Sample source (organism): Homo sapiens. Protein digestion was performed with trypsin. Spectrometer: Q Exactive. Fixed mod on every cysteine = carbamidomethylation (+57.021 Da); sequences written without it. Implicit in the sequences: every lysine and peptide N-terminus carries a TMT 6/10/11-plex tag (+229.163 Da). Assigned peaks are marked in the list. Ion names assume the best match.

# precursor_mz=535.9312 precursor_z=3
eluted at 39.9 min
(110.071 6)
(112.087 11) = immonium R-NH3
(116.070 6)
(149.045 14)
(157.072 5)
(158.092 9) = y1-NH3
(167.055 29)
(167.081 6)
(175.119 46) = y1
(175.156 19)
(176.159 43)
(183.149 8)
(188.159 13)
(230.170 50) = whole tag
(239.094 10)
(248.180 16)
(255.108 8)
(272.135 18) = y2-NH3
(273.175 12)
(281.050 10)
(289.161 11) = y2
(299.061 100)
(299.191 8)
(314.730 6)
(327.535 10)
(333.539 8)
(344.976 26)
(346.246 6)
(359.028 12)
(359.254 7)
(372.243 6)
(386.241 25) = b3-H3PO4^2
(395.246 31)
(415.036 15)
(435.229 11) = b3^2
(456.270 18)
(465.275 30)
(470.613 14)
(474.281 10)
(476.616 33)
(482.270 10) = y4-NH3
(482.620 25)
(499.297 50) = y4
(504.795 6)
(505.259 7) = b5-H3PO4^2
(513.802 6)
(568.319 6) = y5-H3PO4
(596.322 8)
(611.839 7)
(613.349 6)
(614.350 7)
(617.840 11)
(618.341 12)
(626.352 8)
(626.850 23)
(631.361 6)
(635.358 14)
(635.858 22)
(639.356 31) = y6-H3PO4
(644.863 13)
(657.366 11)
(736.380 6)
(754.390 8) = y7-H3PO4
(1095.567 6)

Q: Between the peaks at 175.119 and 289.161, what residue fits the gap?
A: The residue matching the gap of 114.042 is asparagine (N), residue mass 114.043.

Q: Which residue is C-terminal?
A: Arginine, symbol R.

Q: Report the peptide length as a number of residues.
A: It contains 9 residues.

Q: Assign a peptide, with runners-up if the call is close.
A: S[Phospho]KDAS[Phospho]PINR
Chance of being right: 99%
Also possible: none